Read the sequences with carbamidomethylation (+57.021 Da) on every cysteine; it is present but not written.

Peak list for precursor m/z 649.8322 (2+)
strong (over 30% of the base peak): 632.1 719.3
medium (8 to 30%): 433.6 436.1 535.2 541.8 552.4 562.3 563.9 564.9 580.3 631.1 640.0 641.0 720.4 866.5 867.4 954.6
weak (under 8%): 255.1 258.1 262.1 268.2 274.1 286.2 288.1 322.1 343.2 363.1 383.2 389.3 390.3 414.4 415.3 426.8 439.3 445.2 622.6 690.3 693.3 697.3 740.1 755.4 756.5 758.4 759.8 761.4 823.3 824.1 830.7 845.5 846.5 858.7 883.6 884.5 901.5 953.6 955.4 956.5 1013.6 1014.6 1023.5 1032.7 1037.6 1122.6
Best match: LATFFPSVNM(ox)R
P(correct): 0.99
Matched intensity: 51%
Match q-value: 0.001
Observed mass: 1297.650 Da
Order not shown by the fragments: L1-T3, P6-S7, M10-R11
Annotation: 258.1 (a3); 268.2 (b3-H2O); 286.2 (b3); 322.1 (y2); 433.6 (y7^2); 436.1 (y3); 535.2 (y4); 552.4 (a5); 562.3 (b5-H2O); 580.3 (b5); 641.0 (prec-H2O^2); 719.3 (y6); 720.4 (y6+i); 866.5 (y7); 867.4 (y7+i); 1013.6 (y8)

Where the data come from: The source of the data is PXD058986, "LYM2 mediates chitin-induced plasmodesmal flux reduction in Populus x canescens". Sample species: Populus tremula x Populus alba. Proteins were cut into peptides with trypsin. MS/MS acquired on LTQ Orbitrap Velos. Expect fragment mass errors of up to 0.5 m/z.